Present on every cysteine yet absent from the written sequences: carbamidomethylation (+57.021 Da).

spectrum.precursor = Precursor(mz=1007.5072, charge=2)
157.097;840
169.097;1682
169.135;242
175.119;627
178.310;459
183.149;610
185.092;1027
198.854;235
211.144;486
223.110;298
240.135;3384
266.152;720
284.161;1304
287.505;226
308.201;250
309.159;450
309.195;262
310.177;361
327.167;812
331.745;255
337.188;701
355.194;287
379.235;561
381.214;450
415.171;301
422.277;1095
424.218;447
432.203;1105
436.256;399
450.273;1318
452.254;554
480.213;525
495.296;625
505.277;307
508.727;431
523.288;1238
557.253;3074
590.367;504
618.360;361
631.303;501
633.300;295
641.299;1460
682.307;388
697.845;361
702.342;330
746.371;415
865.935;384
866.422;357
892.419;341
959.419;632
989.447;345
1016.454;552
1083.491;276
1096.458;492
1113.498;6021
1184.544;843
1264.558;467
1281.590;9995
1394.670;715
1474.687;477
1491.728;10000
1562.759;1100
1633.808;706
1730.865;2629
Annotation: 175.119 y1+ +R | 432.203 y3+ +PC | 631.303 y5+ +AQ | 702.342 y6+ +A | 959.419 y8+ +PC | 1016.454 y9+ +G | 1113.498 y10+ +P | 557.253 y10++ | 1184.544 y11+ +A | 1281.590 y12+ +P | 641.299 y12++ | 1394.670 y13+ +L | 697.845 y13++ | 1491.728 y14+ +P | 746.371 y14++ | 1562.759 y15+ +A | 1633.808 y16+ +A | 1730.865 y17+ +P | 865.935 y17++ | 185.092 b2+ +SP | 284.161 b3+ +V | 381.214 b4+ +P | 452.254 b5+ +A | 523.288 b6+ +A | 415.171 y3-NH3+ | 1096.458 y10-NH3+ | 1264.558 y12-NH3+ | 1474.687 y14-NH3+ | 266.152 b3-H2O+ | 505.277 b6-H2O+ | 157.097 a2+ | 495.296 a6+ | 169.097 internal PA | 183.149 internal PL-CO | 211.144 internal PL | 240.135 internal PAA | 308.201 internal PLP | 337.188 internal PAAP | 379.235 internal APLP | 436.256 internal PVPAA | 450.273 internal PAAPL
Peptide call: SPVPAAPLPAPGPCAAQPCR (99%)
Mods: only the fixed ones; Monoisotopic mass: 2012.9924 Da; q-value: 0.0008; Termini: one end was not made by the enzyme; Residues whose order the peaks leave open: S1-P2, P13-C14, A16-Q17, P18-C19

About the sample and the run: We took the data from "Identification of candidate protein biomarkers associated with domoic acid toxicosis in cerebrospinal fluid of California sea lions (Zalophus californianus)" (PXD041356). Organism(s): Zalophus californianus. Sample conditions: material: cerebrospinal fluid; setting: stranded animals in rehabilitation, collected post-mortem. Digestion enzyme: trypsin. Instrument: Orbitrap Fusion Lumos.